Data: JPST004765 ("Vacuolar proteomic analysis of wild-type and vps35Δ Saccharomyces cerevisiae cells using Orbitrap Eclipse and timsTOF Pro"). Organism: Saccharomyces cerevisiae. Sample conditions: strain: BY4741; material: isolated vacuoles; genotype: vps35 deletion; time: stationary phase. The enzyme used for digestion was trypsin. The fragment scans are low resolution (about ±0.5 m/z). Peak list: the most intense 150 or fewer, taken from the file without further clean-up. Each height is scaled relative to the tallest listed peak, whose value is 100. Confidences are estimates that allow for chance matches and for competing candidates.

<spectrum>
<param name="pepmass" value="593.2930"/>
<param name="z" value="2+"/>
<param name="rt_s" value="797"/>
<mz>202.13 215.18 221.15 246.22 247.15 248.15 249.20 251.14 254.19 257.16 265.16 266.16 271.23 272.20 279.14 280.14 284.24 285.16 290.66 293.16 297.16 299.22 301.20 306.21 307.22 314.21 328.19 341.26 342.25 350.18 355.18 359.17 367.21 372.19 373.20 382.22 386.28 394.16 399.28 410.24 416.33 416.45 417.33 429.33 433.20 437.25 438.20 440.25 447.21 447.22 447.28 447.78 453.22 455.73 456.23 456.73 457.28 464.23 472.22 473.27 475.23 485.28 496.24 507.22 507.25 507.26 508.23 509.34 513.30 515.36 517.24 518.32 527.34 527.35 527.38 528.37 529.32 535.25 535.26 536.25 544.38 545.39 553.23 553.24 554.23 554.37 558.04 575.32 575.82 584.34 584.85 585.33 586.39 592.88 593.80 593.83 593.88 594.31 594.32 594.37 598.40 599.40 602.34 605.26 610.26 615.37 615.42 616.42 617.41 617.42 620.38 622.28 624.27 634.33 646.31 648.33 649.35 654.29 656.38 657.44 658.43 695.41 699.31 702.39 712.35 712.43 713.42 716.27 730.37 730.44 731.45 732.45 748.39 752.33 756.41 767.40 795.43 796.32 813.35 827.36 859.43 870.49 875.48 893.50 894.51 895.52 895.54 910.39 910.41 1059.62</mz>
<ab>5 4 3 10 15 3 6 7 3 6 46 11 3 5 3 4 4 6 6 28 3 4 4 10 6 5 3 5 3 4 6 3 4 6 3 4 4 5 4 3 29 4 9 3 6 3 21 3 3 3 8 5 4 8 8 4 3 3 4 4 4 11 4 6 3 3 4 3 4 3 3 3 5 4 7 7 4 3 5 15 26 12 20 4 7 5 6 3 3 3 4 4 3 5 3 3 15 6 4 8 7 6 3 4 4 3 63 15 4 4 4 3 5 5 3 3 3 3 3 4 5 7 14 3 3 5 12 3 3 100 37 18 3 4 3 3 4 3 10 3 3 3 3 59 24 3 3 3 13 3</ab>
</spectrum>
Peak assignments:
246.22  y(2)
265.16  a(2)
293.16  b(2)
416.33  y(4)
438.20  b(3)-H2O
456.23  b(3)
544.38  y(5)
545.39  y(5)+i
553.23  b(4)-H2O
615.42  y(6)
616.42  y(6)+i
624.27  b(5)-H2O
712.43  y(7)-H2O
713.42  y(7)-NH3
730.44  y(7)
731.45  y(7)+i
752.33  b(6)-H2O
827.36  b(7)
875.48  y(8)-H2O
893.50  y(8)
894.51  y(8)+i
Call: EYYDAQGLVK
Probability correct: 0.99
Mods: none
Calculated monoisotopic mass: 1184.5714 Da
Precursor mass error: +0.1 ppm
Explained intensity: 46%
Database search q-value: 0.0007
From protein: Glycolipid 2-alpha-mannosyltransferase (KRE2, P27809)
Residues whose order the peaks leave open: E1-Y2, V9-K10